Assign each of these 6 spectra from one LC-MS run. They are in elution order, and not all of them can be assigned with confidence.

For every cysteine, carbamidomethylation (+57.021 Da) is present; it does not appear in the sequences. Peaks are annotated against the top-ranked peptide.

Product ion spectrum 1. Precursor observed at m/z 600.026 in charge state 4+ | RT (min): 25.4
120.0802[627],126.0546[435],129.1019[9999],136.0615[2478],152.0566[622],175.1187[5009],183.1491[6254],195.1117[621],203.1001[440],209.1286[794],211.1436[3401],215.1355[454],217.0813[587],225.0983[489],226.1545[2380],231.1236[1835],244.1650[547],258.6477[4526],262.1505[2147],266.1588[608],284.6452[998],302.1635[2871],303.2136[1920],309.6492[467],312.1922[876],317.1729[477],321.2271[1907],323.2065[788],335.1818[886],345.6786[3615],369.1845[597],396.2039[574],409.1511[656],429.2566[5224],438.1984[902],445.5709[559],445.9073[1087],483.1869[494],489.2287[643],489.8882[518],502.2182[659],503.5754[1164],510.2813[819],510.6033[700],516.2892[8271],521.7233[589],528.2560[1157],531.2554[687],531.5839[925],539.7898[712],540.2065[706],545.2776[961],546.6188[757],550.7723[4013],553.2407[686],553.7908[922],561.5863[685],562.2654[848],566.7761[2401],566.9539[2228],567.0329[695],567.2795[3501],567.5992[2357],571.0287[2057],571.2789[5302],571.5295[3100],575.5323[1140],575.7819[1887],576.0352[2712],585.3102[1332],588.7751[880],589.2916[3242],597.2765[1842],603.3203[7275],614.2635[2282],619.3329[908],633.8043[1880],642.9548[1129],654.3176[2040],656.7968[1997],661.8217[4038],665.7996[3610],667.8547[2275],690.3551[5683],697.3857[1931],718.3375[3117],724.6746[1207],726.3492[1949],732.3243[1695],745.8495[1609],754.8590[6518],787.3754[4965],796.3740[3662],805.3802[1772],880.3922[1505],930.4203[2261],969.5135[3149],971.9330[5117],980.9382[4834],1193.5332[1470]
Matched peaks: 175.12 = y1, 303.21 = y2, 614.26 = y5, 226.15 = b2, 969.51 = b9, 553.79 = b10++, 661.82 = b12++, 726.35 = b13++, 754.86 = b14++, 503.58 = b14+++, 805.38 = b15++, 429.26 = y4-H3PO4, 516.29 = y5-H3PO4, 258.65 = y5-H3PO4++, 603.32 = y6-H3PO4, 302.16 = y6-H3PO4++, 690.36 = y7-H3PO4, 345.68 = y7-H3PO4++, 396.20 = y8-H3PO4++, 1193.53 = y12-H3PO4, 597.28 = y12-H3PO4++, 665.80 = y13-H3PO4++, 930.42 = y18-H3PO4++, 980.94 = y19-H3PO4++, 209.13 = b2-NH3, 321.23 = b3-H2O, 545.28 = b10-NH3++, 745.85 = b14-H2O++, 796.37 = b15-H2O++, 575.53 = precursor-H3PO4++++, 183.15 = internal-PL-CO, 211.14 = internal-PL, 217.08 = internal-SE, 225.10 = internal-HS, 312.19 = internal-PLT, 120.08 = Imm-F, 575.78 = precursor-H3PO4++++ M+1, 576.04 = precursor-H3PO4++++ M+2
Putative peptide: KPLTTSGFHHSEEGTSSSGS[Phospho]KR
Probability: 98%
Modified residues: phosphorylation on S20 | Explained intensity: 52% | Bonds covered: 10 of 21 | Precursor neutral mass: 2396.075 Da

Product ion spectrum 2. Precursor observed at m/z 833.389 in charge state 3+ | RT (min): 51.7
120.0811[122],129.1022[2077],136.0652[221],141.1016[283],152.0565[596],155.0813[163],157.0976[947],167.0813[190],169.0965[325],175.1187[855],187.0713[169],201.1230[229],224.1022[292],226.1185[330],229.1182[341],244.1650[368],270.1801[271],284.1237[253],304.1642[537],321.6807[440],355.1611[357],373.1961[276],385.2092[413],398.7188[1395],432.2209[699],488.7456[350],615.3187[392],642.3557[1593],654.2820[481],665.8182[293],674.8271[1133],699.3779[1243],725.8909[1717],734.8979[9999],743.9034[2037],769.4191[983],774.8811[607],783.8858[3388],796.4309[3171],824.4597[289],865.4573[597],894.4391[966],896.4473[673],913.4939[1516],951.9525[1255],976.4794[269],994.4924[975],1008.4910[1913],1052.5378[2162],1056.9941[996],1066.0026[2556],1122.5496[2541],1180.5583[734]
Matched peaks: 175.12 = y1, 304.16 = y2, 432.22 = y3, 642.36 = y5, 321.68 = y5++, 699.38 = y6, 796.43 = y7, 398.72 = y7++, 157.10 = b2, 270.18 = b3, 385.21 = b4, 769.42 = b7, 1052.54 = b10, 865.46 = y8-H3PO4, 994.49 = y9-H3PO4, 1180.56 = y11-H3PO4, 674.83 = y13-H3PO4++, 894.44 = y17-H3PO4++, 951.95 = y18-H3PO4++, 1008.49 = y19-H3PO4++, 1066.00 = y20-H3PO4++, 1122.55 = y21-H3PO4++, 129.10 = a2, 141.10 = internal-PA-CO, 155.08 = internal-PG, 169.10 = internal-PA, 187.07 = internal-GE, 201.12 = internal-LD-CO, 226.12 = internal-PAG, 229.12 = internal-LD, 284.12 = internal-PGE, 355.16 = internal-GEPA
Putative peptide: GVLDLDRPGEPAGEES[Phospho]PGPLQER
Probability: 99%
Modified residues: phosphorylation on S16 | Explained intensity: 56% | Bonds covered: 11 of 22 | Precursor neutral mass: 2497.145 Da

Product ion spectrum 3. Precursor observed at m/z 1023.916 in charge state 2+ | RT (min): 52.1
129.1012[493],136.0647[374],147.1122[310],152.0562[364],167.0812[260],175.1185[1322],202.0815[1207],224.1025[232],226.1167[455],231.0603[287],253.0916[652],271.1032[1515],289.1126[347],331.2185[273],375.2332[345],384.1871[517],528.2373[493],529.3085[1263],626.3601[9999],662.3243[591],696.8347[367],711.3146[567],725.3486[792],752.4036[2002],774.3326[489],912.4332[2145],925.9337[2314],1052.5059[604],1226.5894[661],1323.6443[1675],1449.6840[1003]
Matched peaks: 175.12 = y1, 375.23 = y3, 529.31 = y5, 626.36 = y6, 711.31 = y13++, 202.08 = b2, 289.11 = b3, 752.40 = y8-H3PO4, 912.43 = y9-H3PO4, 1226.59 = y12-H3PO4, 1323.64 = y13-H3PO4, 662.32 = y13-H3PO4++, 774.33 = y15-H3PO4++, 271.10 = b3-H2O, 384.19 = b4-H2O, 528.24 = b6-H3PO4
Putative peptide: NSSLGS[Phospho]PSNLCGS[Phospho]PPGSIR
Probability: 98%
Modified residues: phosphorylation on S6 and phosphorylation on S13 | Explained intensity: 74% | Bonds covered: 7 of 18 | Precursor neutral mass: 2045.817 Da

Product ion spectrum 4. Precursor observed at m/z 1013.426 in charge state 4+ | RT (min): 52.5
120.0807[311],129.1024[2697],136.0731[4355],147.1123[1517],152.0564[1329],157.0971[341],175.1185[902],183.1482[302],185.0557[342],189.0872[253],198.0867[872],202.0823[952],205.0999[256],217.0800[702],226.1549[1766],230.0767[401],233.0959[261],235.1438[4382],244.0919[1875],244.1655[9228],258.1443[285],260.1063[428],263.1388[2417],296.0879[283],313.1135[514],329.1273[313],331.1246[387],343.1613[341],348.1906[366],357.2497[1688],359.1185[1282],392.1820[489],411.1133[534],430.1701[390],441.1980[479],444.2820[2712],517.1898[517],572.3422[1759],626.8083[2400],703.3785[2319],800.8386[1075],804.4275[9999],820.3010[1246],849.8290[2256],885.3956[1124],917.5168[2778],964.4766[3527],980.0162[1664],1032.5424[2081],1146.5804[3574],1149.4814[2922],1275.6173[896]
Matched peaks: 147.11 = y1, 244.17 = y2, 357.25 = y3, 444.28 = y4, 572.34 = y5, 703.38 = y6, 804.43 = y7, 917.52 = y8, 1032.54 = y9, 1146.58 = y10, 1275.62 = y11, 263.14 = b2, 392.18 = b3, 129.10 = y1-H2O, 226.15 = y2-H2O, 820.30 = b7-H3PO4, 849.83 = b14-H2O++, 235.14 = a2, 189.09 = internal-SE-CO, 202.08 = internal-SN, 205.10 = internal-TM-CO, 217.08 = internal-SE, 230.08 = internal-ND, 233.10 = internal-TM, 244.09 = internal-NE, 258.14 = internal-EK, 260.11 = internal-MQ, 313.11 = internal-SNE-H2O, 331.12 = internal-SNE, 343.16 = internal-VNE, 359.12 = internal-NED, 441.20 = internal-PLDD, 136.07 = Imm-Y
Putative peptide: YVES[Phospho]DDEKPLDDETVNEDASNENSENDITMQSLPK
Probability: 70%
Lower-ranked matches: YVESDDEKPLDDETVNEDAS[Phospho]NENSENDITMQSLPK - 10%; YVESDDEKPLDDET[Phospho]VNEDASNENSENDITMQSLPK - 5%
The site of the modification is ambiguous.
Precursor neutral mass: 4049.675 Da

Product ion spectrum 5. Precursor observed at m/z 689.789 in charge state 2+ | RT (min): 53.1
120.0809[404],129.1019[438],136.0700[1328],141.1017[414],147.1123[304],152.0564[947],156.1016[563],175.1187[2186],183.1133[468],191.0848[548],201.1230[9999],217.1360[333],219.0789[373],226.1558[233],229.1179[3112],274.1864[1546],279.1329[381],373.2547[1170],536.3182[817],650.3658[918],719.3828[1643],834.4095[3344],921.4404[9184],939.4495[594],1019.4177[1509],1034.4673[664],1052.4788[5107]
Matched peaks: 175.12 = y1, 274.19 = y2, 373.25 = y3, 536.32 = y4, 650.37 = y5, 1019.42 = y8, 229.12 = b2, 719.38 = y6-H3PO4, 834.41 = y7-H3PO4, 921.44 = y8-H3PO4, 1052.48 = y9-H3PO4, 201.12 = a2, 191.08 = internal-MS-CO, 219.08 = internal-MS
Putative peptide: DIMSDS[Phospho]NYVVR
Probability: 99%
Modified residues: phosphorylation on S6 | Explained intensity: 85% | Bonds covered: 7 of 10 | Precursor neutral mass: 1377.563 Da

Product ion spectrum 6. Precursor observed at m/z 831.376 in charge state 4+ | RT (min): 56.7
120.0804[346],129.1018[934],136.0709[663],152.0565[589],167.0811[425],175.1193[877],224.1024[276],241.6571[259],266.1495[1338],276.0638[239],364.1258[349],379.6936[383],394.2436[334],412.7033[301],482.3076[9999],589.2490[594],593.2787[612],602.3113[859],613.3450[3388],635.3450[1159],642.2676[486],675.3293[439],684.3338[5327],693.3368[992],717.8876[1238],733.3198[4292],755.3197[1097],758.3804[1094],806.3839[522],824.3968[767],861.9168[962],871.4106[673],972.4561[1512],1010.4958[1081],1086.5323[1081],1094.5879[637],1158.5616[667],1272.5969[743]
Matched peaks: 175.12 = y1, 482.31 = y4, 241.66 = y4++, 871.41 = y7, 972.46 = y8, 1158.56 = y10, 1272.60 = y11, 861.92 = y15++, 1010.50 = y18++, 364.13 = b3, 167.08 = b2-H3PO4, 266.15 = b3-H3PO4, 394.24 = b4-H3PO4, 824.40 = b8-H3PO4, 412.70 = b8-H3PO4++, 276.06 = internal-CD
Putative peptide: S[Phospho]PVKPMDSITS[Phospho]PSIAELHNSVTNCDPPLR
Probability: 75%
Lower-ranked matches: S[Phospho]PVKPMDSIT[Phospho]SPSIAELHNSVTNCDPPLR - 10%
The site of the modification is ambiguous.
Precursor neutral mass: 3321.475 Da

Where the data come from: The sample originates from Homo sapiens. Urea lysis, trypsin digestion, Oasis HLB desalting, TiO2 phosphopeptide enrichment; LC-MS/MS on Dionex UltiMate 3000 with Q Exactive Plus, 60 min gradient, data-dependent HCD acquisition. Conditions of this sample: material: cancer cell line. Proteins were cut into peptides with trypsin. Recorded on Q Exactive Plus.